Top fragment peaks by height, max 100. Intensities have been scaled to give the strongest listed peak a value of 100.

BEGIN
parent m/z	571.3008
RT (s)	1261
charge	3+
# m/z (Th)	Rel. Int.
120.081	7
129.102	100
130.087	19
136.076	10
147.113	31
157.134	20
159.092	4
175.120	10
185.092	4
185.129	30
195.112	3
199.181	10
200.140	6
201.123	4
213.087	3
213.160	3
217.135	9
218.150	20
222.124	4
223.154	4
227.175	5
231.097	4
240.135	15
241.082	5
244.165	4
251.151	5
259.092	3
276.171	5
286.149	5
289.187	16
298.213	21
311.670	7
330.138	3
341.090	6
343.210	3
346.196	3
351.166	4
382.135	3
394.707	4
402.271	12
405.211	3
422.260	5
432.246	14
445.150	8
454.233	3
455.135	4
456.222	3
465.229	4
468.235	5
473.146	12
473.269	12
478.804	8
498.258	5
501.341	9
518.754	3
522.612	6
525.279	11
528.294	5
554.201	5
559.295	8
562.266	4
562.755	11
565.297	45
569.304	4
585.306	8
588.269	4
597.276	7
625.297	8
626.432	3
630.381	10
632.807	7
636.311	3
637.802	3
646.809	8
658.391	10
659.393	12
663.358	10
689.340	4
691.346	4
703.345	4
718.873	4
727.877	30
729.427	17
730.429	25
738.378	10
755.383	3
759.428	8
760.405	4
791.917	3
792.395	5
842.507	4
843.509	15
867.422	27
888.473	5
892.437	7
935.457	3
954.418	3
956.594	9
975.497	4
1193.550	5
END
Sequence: EKERPPSEEEVLAAK (0.99)
Mods: none
Molecular formula: C73H122N20O27
Share of listed intensity explained: 44%
Backbone bonds with an ion: 12 of 14
Peak identities: 129.102 y1-H2O; 130.087 y1-NH3; 147.113 y1; 185.092 b3-H2O^2+; 200.140 y2-H2O; 201.123 y2-NH3; 218.150 y2; 240.135 b2-H2O; 289.187 y3; 311.670 b5-H2O^2+; 402.271 y4; 468.235 b8-H2O^2+; 501.341 y5; 525.279 b4-H2O; 565.297 precursor-H2O^3+; 585.306 y11^2+; 597.276 b10-H2O^2+; 630.381 y6; 646.809 b11-H2O^2+; 663.358 y12^2+; 703.345 b12-H2O^2+; 718.873 y13-H2O^2+; 727.877 y13^2+; 759.428 y7; 888.473 y8; 935.457 b8-H2O; 975.497 y9; 1193.550 b10-H2O
Further peaks fit a co-eluting peptide: AILIAGKPATGK (2+), giving 185.129 b2; 298.213 b3; 473.269 y5; 658.391 y7; 729.427 y8; 842.507 y9

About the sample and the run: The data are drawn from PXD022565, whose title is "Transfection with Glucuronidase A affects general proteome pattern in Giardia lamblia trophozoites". Organism of origin: Giardia duodenalis assemblage B. Recorded for this sample: strain: WBC6; material: trophozoites; genotype: wild type (untransfected); medium: modified TYI-S-33. enzyme=trypsin. Fragmentation: HCD; instrument: Q Exactive HF.